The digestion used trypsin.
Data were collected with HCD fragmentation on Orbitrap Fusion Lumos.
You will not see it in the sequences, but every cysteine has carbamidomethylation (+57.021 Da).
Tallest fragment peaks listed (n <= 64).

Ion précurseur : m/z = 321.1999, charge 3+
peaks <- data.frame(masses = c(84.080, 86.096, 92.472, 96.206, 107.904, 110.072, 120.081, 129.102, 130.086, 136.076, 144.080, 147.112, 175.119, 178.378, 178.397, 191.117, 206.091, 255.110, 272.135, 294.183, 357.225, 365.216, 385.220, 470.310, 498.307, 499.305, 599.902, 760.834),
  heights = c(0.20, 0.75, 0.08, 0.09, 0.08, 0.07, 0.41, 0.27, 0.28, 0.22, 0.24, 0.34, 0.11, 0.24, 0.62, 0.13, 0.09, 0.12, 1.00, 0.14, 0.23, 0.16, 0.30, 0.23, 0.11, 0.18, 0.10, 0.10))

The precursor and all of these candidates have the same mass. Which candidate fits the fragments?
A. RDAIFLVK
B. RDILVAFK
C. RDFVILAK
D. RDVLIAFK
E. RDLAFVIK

Answer: B
Matched ions (b and y): 2 for A, 6 for B, 2 for C, 4 for D and 3 for E.

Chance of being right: 0.99
Marked peaks:
147.112: y1
294.183: y2
365.216: y3
272.135: b2
385.220: b3
498.307: b4
129.102: y1-H2O
130.086: y1-NH3
255.110: b2-NH3
357.225: a3
470.310: a4
84.080: immonium K-NH3
86.096: immonium L/I
120.081: immonium F